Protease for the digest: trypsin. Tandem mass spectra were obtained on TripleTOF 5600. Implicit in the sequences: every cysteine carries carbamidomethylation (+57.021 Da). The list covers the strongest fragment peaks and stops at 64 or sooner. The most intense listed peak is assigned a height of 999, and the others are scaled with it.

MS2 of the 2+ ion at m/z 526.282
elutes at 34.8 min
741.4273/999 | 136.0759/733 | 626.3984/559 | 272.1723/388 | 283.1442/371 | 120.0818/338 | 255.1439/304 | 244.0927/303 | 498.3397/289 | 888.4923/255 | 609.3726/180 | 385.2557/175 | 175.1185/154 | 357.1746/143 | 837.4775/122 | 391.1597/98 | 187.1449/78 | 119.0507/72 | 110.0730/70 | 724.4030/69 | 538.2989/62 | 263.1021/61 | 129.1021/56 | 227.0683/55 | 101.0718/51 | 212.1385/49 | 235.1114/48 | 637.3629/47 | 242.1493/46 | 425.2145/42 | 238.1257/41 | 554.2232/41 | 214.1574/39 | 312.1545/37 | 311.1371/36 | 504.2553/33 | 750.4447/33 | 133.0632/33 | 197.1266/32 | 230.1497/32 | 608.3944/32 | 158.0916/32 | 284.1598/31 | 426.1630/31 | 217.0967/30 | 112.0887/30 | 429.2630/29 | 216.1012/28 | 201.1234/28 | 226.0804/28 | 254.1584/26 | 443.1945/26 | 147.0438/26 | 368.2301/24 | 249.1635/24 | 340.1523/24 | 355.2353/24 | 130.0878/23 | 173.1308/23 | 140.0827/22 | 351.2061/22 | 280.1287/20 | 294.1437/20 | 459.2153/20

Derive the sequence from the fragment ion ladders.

Precursor record: m/z 526.282 | charge 2+ | neutral mass 1050.549 Da.

The y series is read from the C-terminus and starts from water plus a proton (19.018):
y1 175.1185: +156.1007 = R
y2 272.1723: +97.0538 = P
y3 385.2557: +113.0834 = L/I
y4 498.3397: +113.0840 = L/I
y5 626.3984: +128.0587 = Q
y6 741.4273: +115.0289 = D
y7 888.4923: +147.0650 = F
Going from the last y ion to the whole peptide (MH+): 163.06 = Y

b ions read from the N-terminal end; the starting point is a proton (1.007):
b2 311.1371: +310.1298 = a gap that may be F + Y (this step gives no order)
b3 426.1630: +115.0259 = D
b4 554.2232: +128.0602 = Q

Matched peptide: YFDQLIPR. Calculated mass: 1050.550 Da. The steps do not tell L from I, so the letters chosen there are not shown by the ladders.

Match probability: 99%
Labelled peaks: 175.1185 -> y1; 272.1723 -> y2; 385.2557 -> y3; 498.3397 -> y4; 626.3984 -> y5; 741.4273 -> y6; 888.4923 -> y7; 311.1371 -> b2; 426.1630 -> b3; 554.2232 -> b4; 158.0916 -> y1-NH3; 254.1584 -> y2-H2O; 255.1439 -> y2-NH3; 368.2301 -> y3-NH3; 609.3726 -> y5-NH3; 724.4030 -> y6-NH3; 283.1442 -> a2; 242.1493 -> internal QL; 244.0927 -> internal DQ; 263.1021 -> internal FD; 355.2353 -> internal QLI; 357.1746 -> internal DQL; 391.1597 -> internal FDQ; 101.0718 -> Imm-Q; 120.0818 -> Imm-F; 136.0759 -> Imm-Y